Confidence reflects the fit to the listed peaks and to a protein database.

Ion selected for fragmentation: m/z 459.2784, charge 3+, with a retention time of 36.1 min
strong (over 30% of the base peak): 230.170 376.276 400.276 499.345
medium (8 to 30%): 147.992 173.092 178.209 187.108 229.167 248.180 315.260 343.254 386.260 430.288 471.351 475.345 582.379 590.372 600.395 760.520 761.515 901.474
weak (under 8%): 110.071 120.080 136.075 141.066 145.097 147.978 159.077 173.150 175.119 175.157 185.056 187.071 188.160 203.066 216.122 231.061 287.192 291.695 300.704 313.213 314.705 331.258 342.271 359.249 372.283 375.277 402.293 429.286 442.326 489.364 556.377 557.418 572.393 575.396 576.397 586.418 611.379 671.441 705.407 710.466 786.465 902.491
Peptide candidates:
1) [+229.1629]-LGVTADDVK[+229.1629], 99%
Backbone bonds with an ion: 7 of 8 | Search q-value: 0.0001 | Source protein: Malate dehydrogenase, cytoplasmic (Mdh1, P14152) | Observed mass: 1374.813 Da | Stretches of unproven order: A5-D6
Assignments: 376.276 [y1], 230.170 [cleaved tag], 400.276 [b2], 499.345 [b3], 343.254 [b1], 475.345 [y2], 471.351 [a3], 582.379 [b4-18], 315.260 [a1], 600.395 [b4], 590.372 [y3], 173.092 [int TA], 145.097 [int TA-28], 187.071 [int AD], 231.061 [int DD], 359.249 [y1-17], 372.283 [a2], 159.077 [int AD-28], 203.066 [int DD-28]

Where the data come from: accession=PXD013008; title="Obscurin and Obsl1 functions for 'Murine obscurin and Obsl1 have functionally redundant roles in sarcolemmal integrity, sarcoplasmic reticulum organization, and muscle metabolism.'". Taxon: Mus musculus. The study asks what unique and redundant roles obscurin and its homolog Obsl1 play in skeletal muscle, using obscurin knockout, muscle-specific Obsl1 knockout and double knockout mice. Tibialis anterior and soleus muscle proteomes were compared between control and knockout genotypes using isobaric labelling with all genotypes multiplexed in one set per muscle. The sample: run type: fraction series; material: soleus muscle. The peptides result from digestion with trypsin. The peptide ions were fragmented by HCD; the mass spectrometer was LTQ Orbitrap Elite.